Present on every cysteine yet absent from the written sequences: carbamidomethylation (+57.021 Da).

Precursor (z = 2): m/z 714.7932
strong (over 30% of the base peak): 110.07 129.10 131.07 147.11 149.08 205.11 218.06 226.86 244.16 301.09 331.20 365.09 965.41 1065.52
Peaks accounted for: 147.11 = y1, 244.16 = y2, 331.20 = y3, 965.41 = y8, 218.06 = b2, 365.09 = b3, 129.10 = y1-H2O, 301.09 = b3-CH4SO
Rank 1: CGM(+15.99)VDDQFESPK
ID confidence: 0.99
Formula: C58H89N15O23S2
Theoretical neutral mass: 1427.5697 Da
Precursor error: +1.5 ppm
Explained intensity: 55%
Cleavages seen: 6 of 11
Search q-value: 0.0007
Neutral mass: 1427.572 Da

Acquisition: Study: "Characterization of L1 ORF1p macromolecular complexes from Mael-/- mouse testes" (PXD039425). Species sampled: Mus musculus. The sample: strain: C57BL/6; material: testis extract; genotype: Mael knockout; time: 3 months of age; treatment: anti-ORF1p immunoprecipitation; extract: 300 mM KCl wash; rnase treatment: none. The protease used was trypsin. Spectra from Q Exactive, fragmentation method HCD.